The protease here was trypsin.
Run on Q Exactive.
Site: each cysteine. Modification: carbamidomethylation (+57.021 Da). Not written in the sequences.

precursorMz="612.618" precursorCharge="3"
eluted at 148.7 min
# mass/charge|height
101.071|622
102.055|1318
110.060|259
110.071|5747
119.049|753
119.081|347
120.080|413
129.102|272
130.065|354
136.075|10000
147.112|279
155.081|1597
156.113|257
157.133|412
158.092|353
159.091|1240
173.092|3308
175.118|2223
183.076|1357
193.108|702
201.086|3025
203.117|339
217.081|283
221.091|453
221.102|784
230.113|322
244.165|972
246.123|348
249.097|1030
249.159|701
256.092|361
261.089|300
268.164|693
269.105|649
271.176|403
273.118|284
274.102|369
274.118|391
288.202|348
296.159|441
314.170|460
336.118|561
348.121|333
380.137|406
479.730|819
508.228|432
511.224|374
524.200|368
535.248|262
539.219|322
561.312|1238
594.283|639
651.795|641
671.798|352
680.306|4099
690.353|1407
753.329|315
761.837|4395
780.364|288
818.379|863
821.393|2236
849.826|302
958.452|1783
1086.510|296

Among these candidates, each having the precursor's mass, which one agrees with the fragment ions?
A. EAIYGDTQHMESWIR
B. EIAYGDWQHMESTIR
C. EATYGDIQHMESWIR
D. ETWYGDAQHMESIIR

Option A, EAIYGDTQHMESWIR.

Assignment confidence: 99%
Labelled peaks: imm(Q) 101.071; a1+ 102.055; imm(H) 110.071; imm(Y) 136.075; y1-NH3+ 158.092; imm(W) 159.091; a2+ 173.092; y1+ 175.118; b2-H2O+ 183.076; b2+ 201.086; int. DT 217.081; int. YG 221.091; int. TQ 230.113; int. SW-CO 246.123; int. GDT-H2O 256.092; int. ME 261.089; int. HM 269.105; y2-NH3+ 271.176; int. GDT 274.102; int. SW 274.118; y2+ 288.202; b3-H2O+ 296.159; b3+ 314.170; int. YGD 336.118; int. MES 348.121; y7++ 479.730; b9++ 508.228; y8-NH3++ 535.248; y4+ 561.312; y9++ 594.283; y10++ 651.795; y11-NH3++ 671.798; y11++ 680.306; y5+ 690.353; y12-NH3++ 753.329; y12++ 761.837; y13++ 818.379; y6+ 821.393; y7+ 958.452; y8+ 1086.510